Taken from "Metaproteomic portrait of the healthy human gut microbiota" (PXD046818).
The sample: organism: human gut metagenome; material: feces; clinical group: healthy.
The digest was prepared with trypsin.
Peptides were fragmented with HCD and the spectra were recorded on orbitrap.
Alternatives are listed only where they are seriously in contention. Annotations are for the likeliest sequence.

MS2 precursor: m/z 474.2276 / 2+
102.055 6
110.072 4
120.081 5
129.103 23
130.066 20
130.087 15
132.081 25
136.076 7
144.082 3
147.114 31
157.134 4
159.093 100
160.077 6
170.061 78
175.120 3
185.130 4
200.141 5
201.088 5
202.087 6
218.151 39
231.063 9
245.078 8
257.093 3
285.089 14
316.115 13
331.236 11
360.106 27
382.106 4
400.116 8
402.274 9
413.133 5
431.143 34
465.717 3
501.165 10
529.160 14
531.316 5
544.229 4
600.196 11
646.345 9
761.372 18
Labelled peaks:
159.093 immonium W
218.151 y2
431.143 DDEA internal
147.114 y1
360.106 DDE internal
129.103 y1-18
761.372 y7
130.087 y1-17
316.115 DEA internal
331.236 y3
402.274 y4
646.345 y6
102.055 immonium E
200.141 y2-18
531.316 y5
465.717 parent-17^2
Hits:
1. WDDEAIAK - almost certain, 99%
Modifications: none
Chemical formula: C42H62N10O15
Theoretical neutral mass: 946.4396 Da
Precursor mass error: +1.1 ppm
Residues whose order the peaks leave open: none